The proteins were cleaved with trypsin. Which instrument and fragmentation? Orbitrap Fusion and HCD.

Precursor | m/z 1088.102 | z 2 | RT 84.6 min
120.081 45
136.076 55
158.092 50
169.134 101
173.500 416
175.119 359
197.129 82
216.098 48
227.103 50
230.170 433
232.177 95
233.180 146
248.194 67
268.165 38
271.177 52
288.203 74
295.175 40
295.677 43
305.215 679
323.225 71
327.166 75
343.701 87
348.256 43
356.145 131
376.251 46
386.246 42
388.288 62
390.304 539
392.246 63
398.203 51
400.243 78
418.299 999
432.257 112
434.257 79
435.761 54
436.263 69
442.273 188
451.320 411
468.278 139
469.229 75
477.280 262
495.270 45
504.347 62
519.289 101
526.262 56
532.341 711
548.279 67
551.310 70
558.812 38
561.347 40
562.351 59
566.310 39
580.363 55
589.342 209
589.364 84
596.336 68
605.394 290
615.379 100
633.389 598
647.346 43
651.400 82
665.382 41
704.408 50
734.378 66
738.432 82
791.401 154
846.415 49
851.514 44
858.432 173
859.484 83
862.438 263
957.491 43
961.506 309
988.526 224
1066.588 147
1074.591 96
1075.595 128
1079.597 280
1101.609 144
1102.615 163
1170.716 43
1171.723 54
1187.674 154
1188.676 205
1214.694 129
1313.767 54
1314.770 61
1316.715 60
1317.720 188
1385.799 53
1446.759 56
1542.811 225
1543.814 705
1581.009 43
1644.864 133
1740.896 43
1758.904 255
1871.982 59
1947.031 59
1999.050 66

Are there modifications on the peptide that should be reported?
Yes. On the peptide: a TMTpro tag on the N-terminus.

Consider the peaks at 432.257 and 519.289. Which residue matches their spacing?
The spacing comes out at 87.032. That corresponds to serine (S), residue mass 87.032.

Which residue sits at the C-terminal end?
Arginine, written R.

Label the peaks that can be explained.
175.12	y1 +R
288.20	y2 +I
432.26	y4 +GS
519.29	y5 +S
647.35	y6 +Q
734.38	y7 +S
791.40	y8 +G
862.44	y9 +A
961.51	y10 +V
1074.59	y11 +I
1187.67	y12 +L
1316.72	y13 +E
1542.81	y15 +PE
418.30	b1 +[TMTpro]-L
532.34	b2 +N
633.39	b3 +T
859.48	b5 +PE
988.53	b6 +E
1101.61	b7 +L
1214.69	b8 +I
1313.77	b9 +V
158.09	y1-NH3
271.18	y2-NH3
615.38	b3-H2O
390.30	a1
504.35	a2
605.39	a3
1079.60	parent-NH3²⁺
216.10	int NT
227.10	int PE
356.15	int PEE
469.23	int PEEL
305.22	cleaved tag
1075.60	y11 13C
1102.62	b7 13C
1188.68	y12 13C
1314.77	b9 13C

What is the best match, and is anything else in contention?
[TMTpro]-LNTPEELIVAGSQSGSIR
Match probability: 99%

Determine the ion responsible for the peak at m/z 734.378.
Assignment for m/z 734.378: y7, i.e. the last 7 residues (SQSGSIR), charge 1+.

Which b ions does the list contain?
b1, b2, b3, b5, b6, b7, b8 and b9.